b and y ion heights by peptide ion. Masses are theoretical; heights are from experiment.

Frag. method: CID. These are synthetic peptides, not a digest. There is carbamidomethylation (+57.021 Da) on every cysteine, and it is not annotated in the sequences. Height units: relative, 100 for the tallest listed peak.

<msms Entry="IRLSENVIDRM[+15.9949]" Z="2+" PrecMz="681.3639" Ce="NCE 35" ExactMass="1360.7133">
<m_z>1196.675 1092.535 1040.573 979.451 925.547 892.419 812.462 763.377 713.394 649.334 624.822 599.351 598.841 550.265 546.771 520.790 490.229 470.309 437.181 406.735 383.277 382.192 357.201 325.171 322.154 300.179 270.192</m_z>
<intensity>1 1 7 1 2 1 1 2 1 100 1 4 4 1 1 1 1 1 1 1 1 1 1 1 3 1 1</intensity>
<label>"b10" "y9" "b9" "y8" "b8" "y7" "b7" "y6" "b6" "y5" "y10^2+" "b5" "b10^2+" "y4" "y9^2+" "b9^2+" "y8^2+" "b4" "y3" "b7^2+" "b3" "y6^2+" "b6^2+" "y5^2+" "y2" "b5^2+" "b2"</label>
</msms>

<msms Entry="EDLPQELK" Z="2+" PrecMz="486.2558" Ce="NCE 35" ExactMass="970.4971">
<m_z>842.462 825.399 727.435 712.315 614.351 583.272 517.298 455.214 389.239 364.221 358.161 307.679 260.197 245.077 147.113</m_z>
<intensity>1 1 6 1 100 1 9 1 12 7 4 72 10 4 3</intensity>
<label>"y7" "b7" "y6" "b6" "y5" "b5" "y4" "b4" "y3" "y6^2+" "b3" "y5^2+" "y2" "b2" "y1"</label>
</msms>

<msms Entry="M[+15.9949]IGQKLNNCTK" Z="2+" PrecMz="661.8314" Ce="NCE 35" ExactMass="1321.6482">
<m_z>1176.550 1175.620 1075.502 1062.536 1005.515 915.472 877.456 801.429 749.361 687.386 636.277 588.779 588.314 574.302 538.255 531.772 522.234 503.261 458.239 446.207 439.232 408.191 401.218 375.184 318.148 261.127 248.160</m_z>
<intensity>14 4 9 73 24 11 59 17 100 23 83 31 31 22 9 90 31 12 6 19 1 17 2 1 11 19 9</intensity>
<label>"b10" "y10" "b9" "y9" "y8" "b8" "y7" "b7" "y6" "b6" "y5" "b10^2+" "y10^2+" "b5" "b9^2+" "y9^2+" "y4" "y8^2+" "b8^2+" "b4" "y7^2+" "y3" "b7^2+" "y6^2+" "b3" "b2" "y2"</label>
</msms>

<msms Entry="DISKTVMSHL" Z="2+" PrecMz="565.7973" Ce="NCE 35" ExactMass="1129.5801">
<m_z>1015.560 999.493 902.476 862.434 815.444 775.402 687.349 644.361 586.302 545.293 508.284 500.250 487.233 451.742 444.245 408.226 388.205 356.193 344.178 316.150 273.150 269.161 229.118</m_z>
<intensity>1 16 65 17 37 16 55 15 19 16 96 100 68 69 11 21 4 20 7 13 2 19 29</intensity>
<label>"y9" "b9" "y8" "b8" "y7" "b7" "y6" "b6" "y5" "b5" "y9^2+" "b9^2+" "y4" "y8^2+" "b4" "y7^2+" "b7^2+" "y3" "y6^2+" "b3" "b5^2+" "y2" "b2"</label>
</msms>

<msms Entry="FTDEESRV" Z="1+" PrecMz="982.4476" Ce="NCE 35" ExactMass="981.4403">
<m_z>865.369 835.379 734.332 709.268 622.235 619.305 493.193 490.262 364.150 361.219 274.187</m_z>
<intensity>32 3 8 2 6 100 2 16 1 28 1</intensity>
<label>"b7" "y7" "y6" "b6" "b5" "y5" "b4" "y4" "b3" "y3" "y2"</label>
</msms>

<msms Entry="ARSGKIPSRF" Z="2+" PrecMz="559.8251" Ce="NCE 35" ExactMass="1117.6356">
<m_z>953.564 891.505 804.473 797.463 747.451 710.431 619.356 613.378 524.307 506.272 500.294 477.286 446.256 409.219 399.235 374.229 372.199 355.719 322.187 315.178 310.182 307.193 228.146 166.086</m_z>
<intensity>1 24 6 2 2 1 8 12 4 23 8 100 3 1 1 1 1 1 1 3 1 1 7 1</intensity>
<label>"b9" "y8" "y7" "b8" "y6" "b7" "y5" "b6" "y9^2+" "y4" "b5" "b9^2+" "y8^2+" "y3" "b8^2+" "y6^2+" "b4" "b7^2+" "y2" "b3" "y5^2+" "b6^2+" "b2" "y1"</label>
</msms>